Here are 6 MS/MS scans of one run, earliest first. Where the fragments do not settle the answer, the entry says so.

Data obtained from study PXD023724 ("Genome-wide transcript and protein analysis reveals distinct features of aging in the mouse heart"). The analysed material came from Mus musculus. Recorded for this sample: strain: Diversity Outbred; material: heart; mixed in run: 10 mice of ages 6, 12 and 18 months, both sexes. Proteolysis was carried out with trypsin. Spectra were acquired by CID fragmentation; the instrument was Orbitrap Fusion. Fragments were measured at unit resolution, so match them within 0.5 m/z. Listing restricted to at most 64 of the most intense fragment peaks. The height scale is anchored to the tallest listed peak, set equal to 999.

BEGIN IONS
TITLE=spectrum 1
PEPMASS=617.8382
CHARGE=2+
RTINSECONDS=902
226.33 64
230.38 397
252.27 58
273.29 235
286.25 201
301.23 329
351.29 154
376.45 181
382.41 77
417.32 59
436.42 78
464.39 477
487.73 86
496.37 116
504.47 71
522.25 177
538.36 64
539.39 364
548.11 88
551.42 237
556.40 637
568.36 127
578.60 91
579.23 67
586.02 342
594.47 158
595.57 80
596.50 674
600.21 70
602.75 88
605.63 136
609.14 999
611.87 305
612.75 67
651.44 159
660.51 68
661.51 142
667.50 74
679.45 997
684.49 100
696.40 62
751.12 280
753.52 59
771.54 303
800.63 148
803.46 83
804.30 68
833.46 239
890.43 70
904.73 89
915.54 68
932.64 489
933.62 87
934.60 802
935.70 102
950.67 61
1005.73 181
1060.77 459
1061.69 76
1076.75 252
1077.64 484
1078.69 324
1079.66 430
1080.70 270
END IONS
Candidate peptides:
  [+229.1629]-AYSQPGVQR: 99%
Labelled peaks: y4^2 at 230.38 | y5 at 556.40 | y6 at 684.49 | y7 at 771.54 | y8 at 934.60 | b1 at 301.23 | b2 at 464.39 | b3 at 551.42 | b4 at 679.45 | b6 at 833.46 | b7 at 932.64 | b8 at 1060.77 | y2-17 at 286.25 | y5-18 at 538.36 | y6-17 at 667.50 | y7-18 at 753.52 | b4-18 at 661.51 | b7-17 at 915.54 | a1 at 273.29 | a2 at 436.42 | a4 at 651.44 | p-18^2 at 609.14 | b7 isotope at 933.62 | y8 isotope at 935.70 | b8 isotope at 1061.69

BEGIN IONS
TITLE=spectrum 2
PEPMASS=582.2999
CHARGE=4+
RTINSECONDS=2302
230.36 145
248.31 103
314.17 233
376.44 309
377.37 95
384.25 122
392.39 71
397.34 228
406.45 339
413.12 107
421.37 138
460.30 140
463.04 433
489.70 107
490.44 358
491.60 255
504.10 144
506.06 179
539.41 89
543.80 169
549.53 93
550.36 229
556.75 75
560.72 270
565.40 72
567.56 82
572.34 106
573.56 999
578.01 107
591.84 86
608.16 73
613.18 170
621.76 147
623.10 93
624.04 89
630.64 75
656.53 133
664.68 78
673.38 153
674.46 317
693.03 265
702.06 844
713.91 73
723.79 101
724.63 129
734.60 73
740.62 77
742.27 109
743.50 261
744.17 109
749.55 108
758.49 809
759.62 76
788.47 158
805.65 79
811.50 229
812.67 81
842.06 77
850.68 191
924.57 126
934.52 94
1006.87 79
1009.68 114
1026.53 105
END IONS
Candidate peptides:
  [+229.1629]-TEITHLGTC[+57.0215]QDVN[+0.9840]HNK[+229.1629]: 95%
Labelled peaks: y1 at 376.44 | y2 at 490.44 | y5^2 at 421.37 | y8^2 at 623.10 | y9^2 at 673.38 | y10^2 at 702.06 | y11^2 at 758.49 | b2 at 460.30 | b3 at 573.56 | b4 at 674.46 | b5 at 811.50 | b5^2 at 406.45 | b6 at 924.57 | b6^2 at 463.04 | b11^2 at 743.50 | b13^2 at 850.68 | b4-18 at 656.53 | b11-18^2 at 734.60 | b9-18^2 or b14^3 at 613.18 | p-18^4 at 578.01 | y1 isotope at 377.37 | b5 isotope at 812.67

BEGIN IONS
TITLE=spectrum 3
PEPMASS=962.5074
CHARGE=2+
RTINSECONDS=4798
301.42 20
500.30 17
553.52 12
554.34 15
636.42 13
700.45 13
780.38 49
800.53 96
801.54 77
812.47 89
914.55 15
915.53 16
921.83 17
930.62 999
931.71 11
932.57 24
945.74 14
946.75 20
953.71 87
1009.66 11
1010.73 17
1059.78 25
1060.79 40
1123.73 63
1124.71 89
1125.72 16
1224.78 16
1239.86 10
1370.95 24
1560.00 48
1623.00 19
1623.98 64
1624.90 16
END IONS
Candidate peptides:
  [+229.1629]-APGVMDNPLVM[+15.9949]HQLR selected as M+1: 95%
Labelled peaks: y4 at 553.52 | y5 at 700.45 | y9 at 1123.73 | b1 at 301.42 | b6 at 800.53 | b7 at 914.55 | b9 at 1124.71 | b11 at 1370.95 | b9 isotope at 1125.72

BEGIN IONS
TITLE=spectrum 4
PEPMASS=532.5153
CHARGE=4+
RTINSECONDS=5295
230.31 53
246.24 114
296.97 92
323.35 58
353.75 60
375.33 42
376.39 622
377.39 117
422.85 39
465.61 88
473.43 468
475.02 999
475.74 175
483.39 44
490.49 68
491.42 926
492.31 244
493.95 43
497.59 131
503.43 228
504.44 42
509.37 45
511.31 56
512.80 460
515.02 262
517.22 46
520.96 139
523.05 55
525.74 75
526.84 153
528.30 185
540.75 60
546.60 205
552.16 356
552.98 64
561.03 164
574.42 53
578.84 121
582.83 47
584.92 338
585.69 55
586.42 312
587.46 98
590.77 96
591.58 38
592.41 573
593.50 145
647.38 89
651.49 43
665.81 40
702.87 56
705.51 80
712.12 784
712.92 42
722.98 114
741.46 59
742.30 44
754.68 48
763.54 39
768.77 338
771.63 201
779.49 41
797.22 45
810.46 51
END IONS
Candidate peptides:
  [+229.1629]-QDLPNAMNAAEITDK[+229.1629] with a calcium ion in place of two protons (+37.947 Da) (unlocalised): 90%
Labelled peaks: y1 at 376.39 | y2 at 491.42 | y2^2 at 246.24 | y3 at 592.41 | y3^2 at 296.97 | y4 at 705.51 | y11^2 at 722.98 | y12^2 at 771.63 | b2 at 473.43 | b3 at 586.42 | b11^2 at 712.12 | b12^2 at 768.77 | y3-18 at 574.42 | b5-18 at 779.49 | p-18^4 at 528.30 | y1 isotope at 377.39 | y2 isotope at 492.31 | b3 isotope at 587.46 | y3 isotope at 593.50

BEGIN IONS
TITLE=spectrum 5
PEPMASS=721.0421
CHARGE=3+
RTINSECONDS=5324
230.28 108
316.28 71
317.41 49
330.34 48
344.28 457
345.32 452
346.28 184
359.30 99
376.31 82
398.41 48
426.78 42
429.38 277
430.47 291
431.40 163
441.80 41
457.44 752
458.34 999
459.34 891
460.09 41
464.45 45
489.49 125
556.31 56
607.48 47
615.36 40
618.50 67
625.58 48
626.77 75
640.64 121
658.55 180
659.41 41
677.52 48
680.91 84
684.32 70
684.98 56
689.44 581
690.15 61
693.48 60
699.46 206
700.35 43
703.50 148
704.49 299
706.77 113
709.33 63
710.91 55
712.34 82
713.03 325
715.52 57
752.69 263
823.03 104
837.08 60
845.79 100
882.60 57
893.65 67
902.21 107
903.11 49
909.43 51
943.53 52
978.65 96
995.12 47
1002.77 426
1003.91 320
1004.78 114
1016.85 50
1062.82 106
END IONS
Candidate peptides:
  [+229.1629]-ELGEHGLYEYTELK[+229.1629] and a sodium ion in place of a proton (+21.982 Da), position not fixed by the fragments: 40%
Labelled peaks: y1 at 376.31 | y2 at 489.49 | y3 at 618.50 | y5 at 882.60 | y5^2 at 441.80 | y10^2 at 752.69 | y12^2 at 845.79 | y13^2 at 902.21 | b4 at 658.55 | b5^2 at 398.41 | b6^2 at 426.78 | b9^2 at 640.64 | b10-18^2 at 713.03 | b1 or y1-17 at 359.30 | b4 isotope at 659.41

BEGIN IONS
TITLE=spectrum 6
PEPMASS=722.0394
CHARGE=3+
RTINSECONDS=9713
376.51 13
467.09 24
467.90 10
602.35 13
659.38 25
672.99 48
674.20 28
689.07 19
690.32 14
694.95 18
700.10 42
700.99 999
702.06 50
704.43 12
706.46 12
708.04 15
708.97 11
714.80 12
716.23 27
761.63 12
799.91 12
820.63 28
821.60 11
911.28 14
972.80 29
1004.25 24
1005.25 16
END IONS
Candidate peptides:
  [+229.1629]-LAM[+15.9949]QEFMILPVGASSFR plus a sodium ion in place of a proton (+21.982 Da), site not determined: 35%
  [+229.1629]-LAMQEFM[+15.9949]ILPVGASSFR plus a sodium ion in place of a proton (+21.982 Da), site not determined: 5%
Same sequence; the site is what is uncertain.
Labelled peaks for the first candidate: y8 at 820.63 | y9^2 at 467.09 | b9^2 at 672.99 | p-18^3 at 716.23 | y8 isotope at 821.60